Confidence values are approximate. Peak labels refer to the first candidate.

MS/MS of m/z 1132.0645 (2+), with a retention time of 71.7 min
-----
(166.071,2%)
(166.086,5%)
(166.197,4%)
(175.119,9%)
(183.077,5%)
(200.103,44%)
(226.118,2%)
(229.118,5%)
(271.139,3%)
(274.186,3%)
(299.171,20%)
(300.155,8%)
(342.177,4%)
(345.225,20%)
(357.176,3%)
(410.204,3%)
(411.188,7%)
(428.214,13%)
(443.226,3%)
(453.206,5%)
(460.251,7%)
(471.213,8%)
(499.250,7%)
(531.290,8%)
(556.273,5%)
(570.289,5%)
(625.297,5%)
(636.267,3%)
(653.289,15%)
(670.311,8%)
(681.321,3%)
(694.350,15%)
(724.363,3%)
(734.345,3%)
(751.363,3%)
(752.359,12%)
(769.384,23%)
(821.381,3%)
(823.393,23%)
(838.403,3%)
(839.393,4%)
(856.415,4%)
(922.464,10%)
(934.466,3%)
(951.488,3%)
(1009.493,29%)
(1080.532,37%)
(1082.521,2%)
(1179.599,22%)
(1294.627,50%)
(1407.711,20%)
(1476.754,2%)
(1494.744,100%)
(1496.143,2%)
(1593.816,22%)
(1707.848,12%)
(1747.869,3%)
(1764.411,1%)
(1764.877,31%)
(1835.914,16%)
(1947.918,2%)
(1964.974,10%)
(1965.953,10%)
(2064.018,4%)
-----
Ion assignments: {"y1": 175.119, "y2": 274.186, "y3": 345.225, "y4": 460.251, "y5": 531.290, "y6": 694.350, "y7": 823.393, "y8": 922.464, "y9": 1009.493, "y10": 1080.532, "y11": 1179.599, "y12": 1294.627, "y13": 1407.711, "y14": 1494.744, "y15": 1593.816, "y16": 1707.848, "y17": 1764.877, "y18": 1835.914, "y20": 2064.018, "b2": 200.103, "b3": 299.171, "b4": 428.214, "b5": 499.250, "b6": 556.273, "b7": 670.311, "b8": 769.384, "b9": 856.415, "y4-NH3": 443.226, "y19-NH3": 1947.918, "b2-NH3": 183.077, "b4-H2O": 410.204, "b4-NH3": 411.188, "b7-NH3": 653.289, "b8-NH3": 752.359, "b9-H2O": 838.403, "b9-NH3": 839.393, "b10-H2O": 951.488, "internal-VE": 229.118, "internal-GNV": 271.139, "internal-VEA": 300.155, "internal-AGNV": 342.177, "internal-QVE": 357.176}
Proposed peptide: AQVEAGNVSIDVASVEYADAVR [secure, 99%]
Modifications: none | Chemical formula: C96H155N27O36 | Matched intensity: 88% | Cleavages seen: 20 of 21 | Protein match: Extracellular solute-binding protein, family 1 (Pden_2152, A1B400) | Residues: 69-90 | Taxon: Paracoccus denitrificans | Neutral mass: 2262.114 Da

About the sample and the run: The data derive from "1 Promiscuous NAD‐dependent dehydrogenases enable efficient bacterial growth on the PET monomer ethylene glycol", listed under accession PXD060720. The sample was obtained from Paracoccus denitrificans SD1. Sample conditions: material: cells. For digestion, trypsin was used. Acquisition: HCD on Orbitrap Exploris 480.